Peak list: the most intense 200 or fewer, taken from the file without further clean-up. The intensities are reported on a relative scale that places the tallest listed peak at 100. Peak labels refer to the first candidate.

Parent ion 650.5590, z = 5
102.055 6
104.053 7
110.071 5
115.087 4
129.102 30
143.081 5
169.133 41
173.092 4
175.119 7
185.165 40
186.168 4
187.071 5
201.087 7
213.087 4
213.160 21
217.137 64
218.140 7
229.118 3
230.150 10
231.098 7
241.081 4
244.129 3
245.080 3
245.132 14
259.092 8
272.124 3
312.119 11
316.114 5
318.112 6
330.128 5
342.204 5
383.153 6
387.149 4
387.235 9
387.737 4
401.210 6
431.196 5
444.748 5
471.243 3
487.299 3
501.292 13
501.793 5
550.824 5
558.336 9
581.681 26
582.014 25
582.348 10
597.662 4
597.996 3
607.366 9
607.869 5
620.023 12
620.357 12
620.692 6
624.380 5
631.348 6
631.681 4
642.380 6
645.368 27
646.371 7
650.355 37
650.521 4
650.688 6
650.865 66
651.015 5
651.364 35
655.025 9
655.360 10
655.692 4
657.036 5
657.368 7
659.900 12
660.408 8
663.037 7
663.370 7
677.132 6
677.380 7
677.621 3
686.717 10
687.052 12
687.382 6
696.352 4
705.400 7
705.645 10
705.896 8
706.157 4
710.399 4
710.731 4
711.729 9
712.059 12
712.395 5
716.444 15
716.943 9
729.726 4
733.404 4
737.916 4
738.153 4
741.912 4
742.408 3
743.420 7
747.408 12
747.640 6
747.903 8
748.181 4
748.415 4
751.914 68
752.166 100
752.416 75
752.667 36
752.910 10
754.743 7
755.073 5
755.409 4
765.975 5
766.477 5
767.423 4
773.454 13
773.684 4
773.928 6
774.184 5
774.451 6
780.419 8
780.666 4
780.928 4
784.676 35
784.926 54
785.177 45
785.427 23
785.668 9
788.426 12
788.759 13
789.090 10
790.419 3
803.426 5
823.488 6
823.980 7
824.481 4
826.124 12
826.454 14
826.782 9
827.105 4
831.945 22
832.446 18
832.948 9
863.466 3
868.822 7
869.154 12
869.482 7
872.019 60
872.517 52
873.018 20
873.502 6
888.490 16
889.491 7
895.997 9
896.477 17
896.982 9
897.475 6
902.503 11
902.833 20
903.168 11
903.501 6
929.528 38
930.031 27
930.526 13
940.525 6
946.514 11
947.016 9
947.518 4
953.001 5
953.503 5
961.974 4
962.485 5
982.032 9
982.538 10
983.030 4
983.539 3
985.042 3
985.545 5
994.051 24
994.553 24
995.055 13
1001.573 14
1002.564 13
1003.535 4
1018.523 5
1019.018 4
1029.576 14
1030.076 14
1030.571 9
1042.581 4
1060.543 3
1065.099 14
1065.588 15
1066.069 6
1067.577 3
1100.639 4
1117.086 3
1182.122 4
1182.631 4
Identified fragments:
mz,ion
102.055,E immonium
104.053,M immonium
175.119,y1+
217.137,a2+
218.140,a2+ iso1
245.132,b2+
318.112,internal MGE
387.235,y7++
387.737,y7++ iso1
431.196,b4+
444.748,y8++
487.299,y4+
501.292,y9++
501.793,y9++ iso1
550.824,y10++
558.336,y5+
597.662,y16+++
597.996,y16+++ iso1
607.366,y11++
607.869,y11++ iso1
631.348,y17+++
631.681,y17+++ iso1
645.368,y6+
646.371,y6+ iso1
655.025,y18+++
655.360,y18+++ iso1
655.692,y18+++ iso2
711.729,y20+++
712.059,y20+++ iso1
712.395,y20+++ iso2
754.743,y21+++
755.073,y21+++ iso1
755.409,y21+++ iso2
788.426,y22+++
788.759,y22+++ iso1
789.090,y22+++ iso2
803.426,y14++
826.124,y23+++
826.454,y23+++ iso1
826.782,y23+++ iso2
831.945,y15++
832.446,y15++ iso1
832.948,y15++ iso2
868.822,y24+++
869.154,y24+++ iso1
869.482,y24+++ iso2
888.490,y8+
889.491,y8+ iso1
895.997,y16++
902.503,y25+++
902.833,y25+++ iso1
903.168,y25+++ iso2
903.501,y25+++ iso3
946.514,y17++
947.016,y17++ iso1
947.518,y17++ iso2
982.032,y18++
982.538,y18++ iso1
1001.573,y9+
1018.523,b19++
1019.018,b19++ iso1
1029.576,y19-H2O++
1030.076,y19-H2O++ iso1
1030.571,y19-H2O++ iso2
1100.639,y10+
1182.122,y22++
1182.631,y22++ iso1
Matches:
1. IMGEITKITEGIATKGNYDLVLDKSAQALR (99%)
Mods: none; Molecular formula: C142H242N38O46S; Monoisotopic mass: 3247.7486 Da; Share of listed intensity explained: 27%; Protein match: Outer membrane chaperone Skp (OmpH) (Amuc_0405, B2UND1); Taxon: Akkermansia muciniphila; Residues whose order the peaks leave open: I1-M2, G3-E4, G11-I12, N17-D19, Q27-L29

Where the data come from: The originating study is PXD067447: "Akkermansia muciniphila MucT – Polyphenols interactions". The sample under study is from Akkermansia muciniphila ATCC BAA-835. Experimental condition: strain: MucT (ATCC BAA-835); material: cells; medium: basal medium; treatment: vehicle control; time: 12 h. Proteolysis was carried out with trypsin. Tandem mass spectra were obtained on Orbitrap Exploris 480 by means of HCD fragmentation.